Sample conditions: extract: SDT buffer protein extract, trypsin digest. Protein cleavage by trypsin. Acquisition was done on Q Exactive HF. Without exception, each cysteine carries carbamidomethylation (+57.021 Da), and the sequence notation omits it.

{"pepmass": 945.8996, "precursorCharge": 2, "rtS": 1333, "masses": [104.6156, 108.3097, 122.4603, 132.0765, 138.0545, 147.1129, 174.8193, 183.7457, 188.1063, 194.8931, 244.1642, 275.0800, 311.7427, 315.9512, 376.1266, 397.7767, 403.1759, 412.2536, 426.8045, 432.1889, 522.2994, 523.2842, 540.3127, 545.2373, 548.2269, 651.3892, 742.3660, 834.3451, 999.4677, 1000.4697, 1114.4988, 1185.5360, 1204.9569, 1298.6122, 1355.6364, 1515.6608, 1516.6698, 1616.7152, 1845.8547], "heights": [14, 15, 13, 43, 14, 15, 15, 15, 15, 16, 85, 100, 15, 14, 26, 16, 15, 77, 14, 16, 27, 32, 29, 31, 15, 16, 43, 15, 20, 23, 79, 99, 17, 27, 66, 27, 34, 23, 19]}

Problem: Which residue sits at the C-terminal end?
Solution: Lysine [K].

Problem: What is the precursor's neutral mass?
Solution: (m/z − 1.00728) × 2 = 1889.785 Da.

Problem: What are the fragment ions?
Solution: 147.11 y1 +K, 244.16 y2 +P, 412.25 y4 +PA, 540.31 y5 +Q, 742.37 y7 +SD, 999.47 y9 +QE, 1114.50 y10 +D, 1185.54 y11 +A, 1298.61 y12 +L, 1355.64 y13 +G, 1515.66 y14 +C, 1616.72 y15 +T, 275.08 b2 +NC, 376.13 b3 +T, 523.28 y5-NH3, 432.19 TCGL internal, 1000.47 y9+i, 1516.67 y14+i

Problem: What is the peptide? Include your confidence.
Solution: NCTCGLADQESDQPAPK
Certainty: 0.99

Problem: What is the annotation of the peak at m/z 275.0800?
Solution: The peak at m/z 275.0800 comes from b2, that is, the first 2 residues (NC), charge 1+.

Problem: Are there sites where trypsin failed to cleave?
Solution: No missed sites.

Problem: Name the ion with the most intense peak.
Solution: The signal at m/z 275.0800 is annotated b2: the first 2 residues (NC), charge 1+.

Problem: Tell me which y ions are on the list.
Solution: y1, y2, y4, y5, y7, y9, y10, y11, y12, y13, y14 and y15.